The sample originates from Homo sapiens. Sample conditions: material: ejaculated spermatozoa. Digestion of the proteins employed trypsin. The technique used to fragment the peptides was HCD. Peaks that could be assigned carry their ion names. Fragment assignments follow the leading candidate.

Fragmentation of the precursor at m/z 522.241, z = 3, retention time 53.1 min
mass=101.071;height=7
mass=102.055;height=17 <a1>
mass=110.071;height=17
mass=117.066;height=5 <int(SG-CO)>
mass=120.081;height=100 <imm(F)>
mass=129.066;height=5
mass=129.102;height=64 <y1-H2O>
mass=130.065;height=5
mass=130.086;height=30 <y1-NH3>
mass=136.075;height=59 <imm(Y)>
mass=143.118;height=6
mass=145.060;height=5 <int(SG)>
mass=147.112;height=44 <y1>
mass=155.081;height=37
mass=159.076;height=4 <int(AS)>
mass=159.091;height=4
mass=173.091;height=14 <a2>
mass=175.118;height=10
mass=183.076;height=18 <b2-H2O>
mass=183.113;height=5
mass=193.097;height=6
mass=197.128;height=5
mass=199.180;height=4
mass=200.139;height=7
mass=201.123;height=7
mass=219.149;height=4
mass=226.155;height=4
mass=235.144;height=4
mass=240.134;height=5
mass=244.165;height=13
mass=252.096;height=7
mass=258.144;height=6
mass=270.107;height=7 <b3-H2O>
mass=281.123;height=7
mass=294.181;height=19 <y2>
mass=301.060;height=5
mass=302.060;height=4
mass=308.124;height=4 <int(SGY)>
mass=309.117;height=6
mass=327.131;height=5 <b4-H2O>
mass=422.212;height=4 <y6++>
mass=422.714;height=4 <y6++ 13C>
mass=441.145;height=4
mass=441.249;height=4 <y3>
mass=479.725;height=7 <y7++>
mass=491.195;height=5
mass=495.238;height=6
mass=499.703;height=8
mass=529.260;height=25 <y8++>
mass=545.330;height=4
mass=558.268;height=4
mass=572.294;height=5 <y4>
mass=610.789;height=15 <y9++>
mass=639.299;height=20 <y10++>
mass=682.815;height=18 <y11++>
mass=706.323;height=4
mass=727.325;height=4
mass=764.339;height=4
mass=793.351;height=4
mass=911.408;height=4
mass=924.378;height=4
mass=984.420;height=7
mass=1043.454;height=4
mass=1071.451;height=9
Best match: EASGYVDRDMFFK
P(correct): 0.99
Mods: none
Calculated mass: 1563.7028 Da
Backbone bonds with an ion: 10 of 12
Residues the ladder does not order: E1-A2, R8-D9